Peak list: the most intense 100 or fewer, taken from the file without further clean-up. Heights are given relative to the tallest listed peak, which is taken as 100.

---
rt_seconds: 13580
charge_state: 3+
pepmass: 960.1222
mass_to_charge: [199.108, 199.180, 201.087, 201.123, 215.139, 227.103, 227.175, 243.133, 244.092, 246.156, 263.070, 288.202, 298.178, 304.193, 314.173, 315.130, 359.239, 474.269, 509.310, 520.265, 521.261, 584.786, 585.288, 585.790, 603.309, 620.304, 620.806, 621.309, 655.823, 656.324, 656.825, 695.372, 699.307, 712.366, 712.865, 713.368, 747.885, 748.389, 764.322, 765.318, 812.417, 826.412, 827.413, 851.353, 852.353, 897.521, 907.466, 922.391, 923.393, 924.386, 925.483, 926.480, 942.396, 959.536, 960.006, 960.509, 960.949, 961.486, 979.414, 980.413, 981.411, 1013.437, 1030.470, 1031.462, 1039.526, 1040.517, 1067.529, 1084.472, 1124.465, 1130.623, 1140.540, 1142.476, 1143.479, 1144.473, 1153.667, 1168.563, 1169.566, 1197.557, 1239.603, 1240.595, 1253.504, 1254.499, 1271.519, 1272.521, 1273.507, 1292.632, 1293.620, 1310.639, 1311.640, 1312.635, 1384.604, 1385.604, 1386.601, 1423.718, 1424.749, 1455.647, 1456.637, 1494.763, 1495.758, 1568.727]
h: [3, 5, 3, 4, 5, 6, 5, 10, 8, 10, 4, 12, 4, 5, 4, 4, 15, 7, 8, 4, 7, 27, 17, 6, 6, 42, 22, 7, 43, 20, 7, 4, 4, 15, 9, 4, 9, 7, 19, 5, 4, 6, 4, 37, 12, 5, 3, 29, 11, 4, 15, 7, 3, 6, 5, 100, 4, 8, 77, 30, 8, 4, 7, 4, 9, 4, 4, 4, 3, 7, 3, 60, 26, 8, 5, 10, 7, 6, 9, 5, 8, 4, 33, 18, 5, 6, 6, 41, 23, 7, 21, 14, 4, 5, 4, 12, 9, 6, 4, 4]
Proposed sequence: ILGPGAGEMVNEAALALEYGASC(cm)EDIAR
How sure: firm
Modifications: carboxymethylation on C23
Intensity explained: 58%
Cleavages seen: 21 of 27
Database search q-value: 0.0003
Measured neutral mass: 2877.345 Da
Peak labels:
199.180	a2+
201.087	EA internal
215.139	LE-CO internal
227.175	b2+
243.133	LE internal
244.092	NE internal
246.156	y2+
314.173	ALE internal
315.130	NEA internal
359.239	y3+
474.269	y4+
509.310	b6+
603.309	y5+
695.372	b8+
764.322	y6+
826.412	b9+
827.413	b9+ isotope
851.353	y7+
852.353	y7+ isotope
907.466	b10-H2O+
922.391	y8+
923.393	y8+ isotope
925.483	b10+
926.480	b10+ isotope
979.414	y9+
980.413	y9+ isotope
981.411	y9+ 2nd isotope
1039.526	b11+
1124.465	y10-H2O+
1142.476	y10+
1143.479	y10+ isotope
1144.473	y10+ 2nd isotope
1168.563	b12+
1169.566	b12+ isotope
1239.603	b13+
1253.504	y11-H2O+
1254.499	y11-H2O+ isotope
1271.519	y11+
1272.521	y11+ isotope
1292.632	b14-H2O+
1293.620	b14-NH3+
1310.639	b14+
1311.640	b14+ isotope
1312.635	b14+ 2nd isotope
1384.604	y12+
1385.604	y12+ isotope
1386.601	y12+ 2nd isotope
1423.718	b15+
1455.647	y13+
1494.763	b16+
1495.758	b16+ isotope
1568.727	y14+

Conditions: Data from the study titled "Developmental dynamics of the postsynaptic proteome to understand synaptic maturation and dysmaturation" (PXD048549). Organisms in this study: Callithrix jacchus and Mus musculus. Conditions of this sample: health: normal; time: adult; extract: postsynaptic density fraction. The protease here was trypsin. Note that the data were acquired on Q Exactive HF-X with HCD fragmentation.